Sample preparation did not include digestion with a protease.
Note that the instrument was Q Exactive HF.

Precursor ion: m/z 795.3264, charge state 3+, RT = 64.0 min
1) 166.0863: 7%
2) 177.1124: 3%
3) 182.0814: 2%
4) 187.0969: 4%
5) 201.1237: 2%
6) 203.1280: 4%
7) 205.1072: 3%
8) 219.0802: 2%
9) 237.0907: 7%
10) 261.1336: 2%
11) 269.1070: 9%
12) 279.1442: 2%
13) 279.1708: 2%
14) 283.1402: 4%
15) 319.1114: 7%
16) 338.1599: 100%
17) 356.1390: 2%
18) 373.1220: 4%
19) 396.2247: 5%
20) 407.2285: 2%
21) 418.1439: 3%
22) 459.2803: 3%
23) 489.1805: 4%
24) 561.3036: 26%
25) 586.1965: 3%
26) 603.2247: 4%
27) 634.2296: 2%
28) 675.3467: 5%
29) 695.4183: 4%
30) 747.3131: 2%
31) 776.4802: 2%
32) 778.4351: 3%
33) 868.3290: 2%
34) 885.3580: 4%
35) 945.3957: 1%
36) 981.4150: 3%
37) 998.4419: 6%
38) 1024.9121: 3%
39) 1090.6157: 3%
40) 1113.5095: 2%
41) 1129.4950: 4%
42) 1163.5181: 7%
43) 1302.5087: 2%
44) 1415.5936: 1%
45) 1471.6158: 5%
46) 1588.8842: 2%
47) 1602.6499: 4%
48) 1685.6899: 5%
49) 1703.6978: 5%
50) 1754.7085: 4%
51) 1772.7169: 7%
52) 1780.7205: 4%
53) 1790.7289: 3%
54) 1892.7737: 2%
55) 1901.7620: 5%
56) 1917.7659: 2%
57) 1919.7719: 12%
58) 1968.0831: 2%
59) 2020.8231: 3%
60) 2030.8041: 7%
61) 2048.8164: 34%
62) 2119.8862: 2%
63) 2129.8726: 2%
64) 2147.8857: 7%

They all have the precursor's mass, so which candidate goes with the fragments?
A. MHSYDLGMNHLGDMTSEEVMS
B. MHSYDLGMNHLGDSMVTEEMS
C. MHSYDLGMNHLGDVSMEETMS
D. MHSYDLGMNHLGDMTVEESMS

The peptide is MHSYDLGMNHLGDMTSEEVMS (A). The number of matched b and y ions is 13 for A, 8 for B, 8 for C and 9 for D.

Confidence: almost certain, 99%
Fragment annotation: 219.0802 y2-H2O, 237.0907 y2, 269.1070 b2, 356.1390 b3, 634.2296 b5, 747.3131 b6, 1024.9121 b18^2, 1471.6158 b13, 1602.6499 b14, 1685.6899 b15-H2O, 1703.6978 b15, 1772.7169 b16-H2O, 1790.7289 b16, 1901.7620 b17-H2O, 1919.7719 b17, 2020.8231 a18, 2030.8041 b18-H2O, 2048.8164 b18, 2119.8862 a19, 2129.8726 b19-H2O, 2147.8857 b19